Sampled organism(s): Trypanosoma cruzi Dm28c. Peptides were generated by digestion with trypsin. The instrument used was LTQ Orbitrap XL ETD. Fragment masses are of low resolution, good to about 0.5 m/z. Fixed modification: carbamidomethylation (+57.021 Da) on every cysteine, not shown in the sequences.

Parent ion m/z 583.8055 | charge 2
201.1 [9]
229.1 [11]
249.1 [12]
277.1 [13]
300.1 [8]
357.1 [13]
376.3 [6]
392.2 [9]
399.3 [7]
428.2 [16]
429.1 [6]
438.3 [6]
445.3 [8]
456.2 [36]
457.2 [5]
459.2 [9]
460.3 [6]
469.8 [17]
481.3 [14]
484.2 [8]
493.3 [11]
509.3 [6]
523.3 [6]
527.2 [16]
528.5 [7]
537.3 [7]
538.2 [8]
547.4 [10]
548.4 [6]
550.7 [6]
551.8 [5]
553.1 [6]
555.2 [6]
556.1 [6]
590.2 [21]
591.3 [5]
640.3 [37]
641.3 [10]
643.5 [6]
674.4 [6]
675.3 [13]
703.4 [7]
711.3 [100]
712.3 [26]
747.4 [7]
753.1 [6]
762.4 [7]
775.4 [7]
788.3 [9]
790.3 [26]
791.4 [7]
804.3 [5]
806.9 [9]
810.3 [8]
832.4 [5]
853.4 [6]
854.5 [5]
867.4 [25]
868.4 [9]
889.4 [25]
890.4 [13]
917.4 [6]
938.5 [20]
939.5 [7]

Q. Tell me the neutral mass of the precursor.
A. Take the m/z, subtract 1.00728, multiply what remains by 2, and you get 1165.596 Da.

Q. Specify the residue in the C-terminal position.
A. Residue: lysine (K).

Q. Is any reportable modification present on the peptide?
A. No, there is none to report.

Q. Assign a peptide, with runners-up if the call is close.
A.
#1 DLAGVAFTGSTK [99%]

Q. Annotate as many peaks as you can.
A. 392.2 y4 | 493.3 y5 +T | 640.3 y6 +F | 711.3 y7 +A | 810.3 y8 +V | 867.4 y9 +G | 938.5 y10 +A | 469.8 y10^2 | 229.1 b2 +DL | 300.1 b3 +A | 357.1 b4 +G | 456.2 b5 +V | 527.2 b6 +A | 674.4 b7 +F | 775.4 b8 +T | 832.4 b9 +G | 438.3 b5-18 | 509.3 b6-18 | 201.1 a2 | 428.2 a5 | 747.4 a8 | 457.2 b5 iso1 | 641.3 y6 iso1 | 712.3 y7 iso1 | 868.4 y9 iso1 | 939.5 y10 iso1

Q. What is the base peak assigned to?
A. The ion y7 accounts for m/z 711.3: the last 7 residues (AFTGSTK), charge 1+.

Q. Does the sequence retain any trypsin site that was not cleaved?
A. No site was missed.

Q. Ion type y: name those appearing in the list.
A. y4, y5, y6, y7, y8, y9 and y10.